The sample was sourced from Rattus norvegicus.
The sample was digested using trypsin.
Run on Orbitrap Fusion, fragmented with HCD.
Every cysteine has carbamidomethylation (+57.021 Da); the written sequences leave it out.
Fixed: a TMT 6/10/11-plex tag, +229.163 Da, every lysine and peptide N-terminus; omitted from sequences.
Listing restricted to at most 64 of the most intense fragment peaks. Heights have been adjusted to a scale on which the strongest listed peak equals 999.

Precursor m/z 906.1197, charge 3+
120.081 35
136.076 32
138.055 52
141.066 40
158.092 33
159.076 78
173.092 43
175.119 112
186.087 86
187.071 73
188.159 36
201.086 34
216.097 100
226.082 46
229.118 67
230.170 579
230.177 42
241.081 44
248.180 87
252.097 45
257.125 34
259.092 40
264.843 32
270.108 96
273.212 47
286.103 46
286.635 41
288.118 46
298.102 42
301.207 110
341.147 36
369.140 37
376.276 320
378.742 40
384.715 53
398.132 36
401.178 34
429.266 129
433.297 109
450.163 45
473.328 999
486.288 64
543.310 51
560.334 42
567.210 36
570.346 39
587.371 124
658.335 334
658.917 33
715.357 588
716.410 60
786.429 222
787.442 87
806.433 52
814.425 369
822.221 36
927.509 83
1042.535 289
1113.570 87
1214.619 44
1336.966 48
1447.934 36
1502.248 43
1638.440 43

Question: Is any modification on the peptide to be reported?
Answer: No modifications to list.

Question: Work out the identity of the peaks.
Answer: {"376.276": "y1 +K", "473.328": "y2 +P", "587.371": "y3 +N", "716.410": "y4 +E", "301.207": "b1 +A", "429.266": "b2 +Q", "486.288": "b3 +G", "543.310": "b4 +G", "658.335": "b5 +D", "715.357": "b6 +G", "814.425": "b7 +V", "927.509": "b8 +L", "1042.535": "b9 +D", "1113.570": "b10 +A", "1214.619": "b11 +T", "570.346": "y3-NH3", "273.212": "a1", "786.429": "a7", "141.066": "internal TG-H2O", "158.092": "internal QG-CO", "159.076": "internal TG", "173.092": "internal AT", "186.087": "internal QG", "187.071": "internal DA", "201.086": "internal EA", "216.097": "internal NT", "229.118": "internal LD", "241.081": "internal EE-H2O", "259.092": "internal EE", "270.108": "internal DAT-H2O", "288.118": "internal DAT", "341.147": "internal ENP", "401.178": "internal ANTN", "230.170": "whole tag"}

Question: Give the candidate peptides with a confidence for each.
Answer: AQGGDGVLDATGEEANTNAENPK (99%)

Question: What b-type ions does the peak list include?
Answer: b1, b2, b3, b4, b5, b6, b7, b8, b9, b10 and b11.

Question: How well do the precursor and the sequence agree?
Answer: Since the calculated m/z is 906.1191, the error works out to +0.7 ppm.

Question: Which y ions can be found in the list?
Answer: y1, y2, y3 and y4.